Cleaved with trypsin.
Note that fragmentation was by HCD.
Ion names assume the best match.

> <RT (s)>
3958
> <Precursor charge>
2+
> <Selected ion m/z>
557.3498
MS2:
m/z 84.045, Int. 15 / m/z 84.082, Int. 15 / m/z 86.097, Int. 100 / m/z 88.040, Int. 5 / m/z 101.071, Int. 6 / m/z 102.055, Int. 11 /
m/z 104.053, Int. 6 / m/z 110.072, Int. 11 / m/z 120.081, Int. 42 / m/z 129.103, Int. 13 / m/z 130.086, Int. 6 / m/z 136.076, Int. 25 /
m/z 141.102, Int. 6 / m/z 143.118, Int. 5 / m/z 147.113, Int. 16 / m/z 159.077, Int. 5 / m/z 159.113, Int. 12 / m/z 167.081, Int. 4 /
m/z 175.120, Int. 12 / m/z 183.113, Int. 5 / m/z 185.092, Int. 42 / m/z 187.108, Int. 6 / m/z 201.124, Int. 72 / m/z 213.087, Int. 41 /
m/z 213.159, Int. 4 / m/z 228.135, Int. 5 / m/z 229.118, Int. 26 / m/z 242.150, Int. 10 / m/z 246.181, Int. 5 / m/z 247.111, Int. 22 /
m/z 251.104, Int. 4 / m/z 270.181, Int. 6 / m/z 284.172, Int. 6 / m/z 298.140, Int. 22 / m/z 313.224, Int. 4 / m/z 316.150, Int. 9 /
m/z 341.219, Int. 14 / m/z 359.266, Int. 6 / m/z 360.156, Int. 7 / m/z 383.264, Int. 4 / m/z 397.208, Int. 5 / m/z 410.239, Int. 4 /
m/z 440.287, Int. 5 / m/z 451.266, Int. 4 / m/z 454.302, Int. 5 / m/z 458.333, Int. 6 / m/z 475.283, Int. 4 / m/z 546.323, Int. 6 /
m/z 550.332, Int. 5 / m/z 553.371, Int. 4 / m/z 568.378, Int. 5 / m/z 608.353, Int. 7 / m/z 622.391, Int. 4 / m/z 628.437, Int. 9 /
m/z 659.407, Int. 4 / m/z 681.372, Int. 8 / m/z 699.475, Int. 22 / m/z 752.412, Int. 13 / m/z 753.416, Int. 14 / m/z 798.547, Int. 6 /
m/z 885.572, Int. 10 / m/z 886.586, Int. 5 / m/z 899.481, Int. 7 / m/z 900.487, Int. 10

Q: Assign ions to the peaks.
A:
147.113,y1
246.181,y2
359.266,y3
458.333,y4
628.437,y6
699.475,y7
798.547,y8
885.572,y9
229.118,b2
316.150,b3
129.103,y1-H2O
130.086,y1-NH3
298.140,b3-H2O
397.208,b4-H2O
88.040,a1
201.124,a2
159.113,internal SV-CO
187.108,internal SV
213.159,internal LV
228.135,internal VAG
242.150,internal AGL
270.181,internal GLV
341.219,internal VAGL
383.264,internal GLVI
84.082,imm K-NH3
86.097,imm L/I

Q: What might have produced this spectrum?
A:
- DLSVAGLVIVK, 99%

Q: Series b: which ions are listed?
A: b2 and b3.

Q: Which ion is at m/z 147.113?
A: The ion y1 gives the peak at m/z 147.113; it corresponds to the last residue (K), charge 1+.